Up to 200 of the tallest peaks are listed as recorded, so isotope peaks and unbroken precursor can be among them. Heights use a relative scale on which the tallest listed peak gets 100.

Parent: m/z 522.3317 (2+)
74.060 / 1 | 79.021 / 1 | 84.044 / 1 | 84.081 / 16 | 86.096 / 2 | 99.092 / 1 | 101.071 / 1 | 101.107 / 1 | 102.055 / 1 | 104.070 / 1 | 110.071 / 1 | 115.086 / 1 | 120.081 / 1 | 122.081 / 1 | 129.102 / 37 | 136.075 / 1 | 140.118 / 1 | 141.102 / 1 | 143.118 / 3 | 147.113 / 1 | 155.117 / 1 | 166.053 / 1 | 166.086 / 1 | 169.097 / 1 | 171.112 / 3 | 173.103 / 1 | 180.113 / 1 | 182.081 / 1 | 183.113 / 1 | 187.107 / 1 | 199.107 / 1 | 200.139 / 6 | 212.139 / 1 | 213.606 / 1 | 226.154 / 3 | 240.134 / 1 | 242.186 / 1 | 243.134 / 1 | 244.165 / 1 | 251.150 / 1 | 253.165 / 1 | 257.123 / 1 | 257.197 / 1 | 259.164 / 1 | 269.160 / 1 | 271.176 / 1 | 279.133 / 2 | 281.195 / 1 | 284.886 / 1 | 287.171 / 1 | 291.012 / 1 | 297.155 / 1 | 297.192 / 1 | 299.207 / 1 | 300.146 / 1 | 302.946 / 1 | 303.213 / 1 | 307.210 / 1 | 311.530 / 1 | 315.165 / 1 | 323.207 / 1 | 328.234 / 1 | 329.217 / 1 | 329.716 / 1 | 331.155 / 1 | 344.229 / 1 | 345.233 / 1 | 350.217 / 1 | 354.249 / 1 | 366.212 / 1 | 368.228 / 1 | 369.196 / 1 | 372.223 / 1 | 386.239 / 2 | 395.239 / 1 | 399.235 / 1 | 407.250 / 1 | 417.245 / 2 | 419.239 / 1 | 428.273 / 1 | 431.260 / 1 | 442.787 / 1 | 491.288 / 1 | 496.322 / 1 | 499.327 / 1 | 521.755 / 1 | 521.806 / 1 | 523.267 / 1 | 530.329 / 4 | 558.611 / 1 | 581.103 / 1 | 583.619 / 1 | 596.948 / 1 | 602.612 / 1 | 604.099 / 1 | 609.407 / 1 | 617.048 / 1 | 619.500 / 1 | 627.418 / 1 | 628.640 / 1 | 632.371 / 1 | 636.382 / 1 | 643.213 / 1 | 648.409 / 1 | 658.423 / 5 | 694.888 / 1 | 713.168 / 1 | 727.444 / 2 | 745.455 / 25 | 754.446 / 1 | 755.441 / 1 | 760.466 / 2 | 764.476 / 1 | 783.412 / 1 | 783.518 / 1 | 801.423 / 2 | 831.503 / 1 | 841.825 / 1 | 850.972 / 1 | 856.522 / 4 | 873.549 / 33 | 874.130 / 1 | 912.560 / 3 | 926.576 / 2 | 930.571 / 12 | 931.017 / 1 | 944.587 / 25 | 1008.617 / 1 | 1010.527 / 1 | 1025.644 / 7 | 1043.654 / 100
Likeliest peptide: VAKSKLREL - 99%
PTMs: none | Calculated mass: 1042.6499 Da | Error: -1.0 ppm | Share of listed intensity explained: 70% | Bonds covered: 8 of 8
Identified fragments:
mz,ion
1043.654,prec
873.549,y7
745.455,y6
944.587,y8
84.081,K-NH3 immonium
658.423,y5
530.329,y4
856.522,y7-NH3
171.112,b2
143.118,a2
912.560,b8
386.239,b4
86.096,L/I immonium
926.576,y8-H2O
417.245,y3
727.444,y6-H2O
299.207,b3
783.518,b7
428.273,y7-H2O 2+
84.044,E-H2O immonium
243.134,y2-H2O
344.229,internal-KSK
368.228,b4-H2O
101.107,K immonium
102.055,E immonium
496.322,b5-H2O
609.407,b6-H2O
399.235,y3-H2O
287.171,internal-AKS
269.160,internal-AKS-H2O
627.418,b6
329.716,y5 2+
329.217,internal-SKL
281.195,b3-H2O
345.233,internal-KSK 13C

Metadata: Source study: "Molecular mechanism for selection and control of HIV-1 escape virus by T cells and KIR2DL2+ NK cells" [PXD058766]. Species in the dataset: Homo sapiens and Human immunodeficiency virus 1. HLA class I-peptide complexes immunoprecipitated with W6/32 from infected cells, acid-eluted, RP-HPLC pre-fractionated into odd/even pools; nanoLC C18 60 min gradient, Q Exactive HF-X DDA, HCD. Sample details: strain: CD4.221-C*12:02; material: B lymphoblastoid cells; treatment: HIV-1 NL4-3 infection; genotype: virus wild type; time: 3 days post infection; extract: HLA class I peptides (W6/32 immunoprecipitation); fraction: odd fraction pool. Protease: none.